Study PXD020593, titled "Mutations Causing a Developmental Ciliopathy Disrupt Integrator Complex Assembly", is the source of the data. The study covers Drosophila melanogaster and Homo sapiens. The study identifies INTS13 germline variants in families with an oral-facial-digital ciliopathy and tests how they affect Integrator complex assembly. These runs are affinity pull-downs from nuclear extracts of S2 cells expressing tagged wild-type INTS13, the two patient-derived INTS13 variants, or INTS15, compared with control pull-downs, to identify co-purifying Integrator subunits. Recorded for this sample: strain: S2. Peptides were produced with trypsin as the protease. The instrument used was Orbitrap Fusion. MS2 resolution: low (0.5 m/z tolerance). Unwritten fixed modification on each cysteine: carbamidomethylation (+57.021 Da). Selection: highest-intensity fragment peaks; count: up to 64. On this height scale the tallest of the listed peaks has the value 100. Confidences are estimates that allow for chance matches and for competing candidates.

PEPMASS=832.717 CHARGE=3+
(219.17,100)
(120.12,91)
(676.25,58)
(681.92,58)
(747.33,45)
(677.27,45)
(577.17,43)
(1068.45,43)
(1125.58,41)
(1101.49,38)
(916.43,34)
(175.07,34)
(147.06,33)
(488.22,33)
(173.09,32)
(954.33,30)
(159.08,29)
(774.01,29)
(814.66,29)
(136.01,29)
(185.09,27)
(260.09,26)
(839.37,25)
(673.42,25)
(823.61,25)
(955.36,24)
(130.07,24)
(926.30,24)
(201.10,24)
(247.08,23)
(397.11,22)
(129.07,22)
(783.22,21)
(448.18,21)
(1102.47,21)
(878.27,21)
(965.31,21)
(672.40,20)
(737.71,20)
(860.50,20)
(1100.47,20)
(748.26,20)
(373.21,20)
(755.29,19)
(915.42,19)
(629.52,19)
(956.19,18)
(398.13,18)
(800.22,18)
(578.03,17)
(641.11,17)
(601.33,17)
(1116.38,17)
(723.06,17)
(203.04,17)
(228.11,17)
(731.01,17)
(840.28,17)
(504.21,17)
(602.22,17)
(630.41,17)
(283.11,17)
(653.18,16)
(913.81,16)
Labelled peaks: 147.06 (y1) | 676.25 (y6) | 747.33 (y7) | 878.27 (y8) | 965.31 (y9) | 681.92 (y13^2) | 201.10 (b2) | 954.33 (b19^2) | 129.07 (y1-H2O) | 130.07 (y1-NH3) | 1116.38 (b11-H2O) | 173.09 (a2) | 748.26 (y7 M+1)
Assignment: SLNDTASSLNMPANDSMASLQNSK
Estimated confidence: 0.90
Calculated mass: 2495.1268 Da | Protein: GM14169p (Mad1, Q95S25) | Location: 55-78 | Organism: Drosophila melanogaster | Neutral mass: 2495.129 Da | Order taken from the database: S1-L2, N3-M11, P12-D15, L20-S23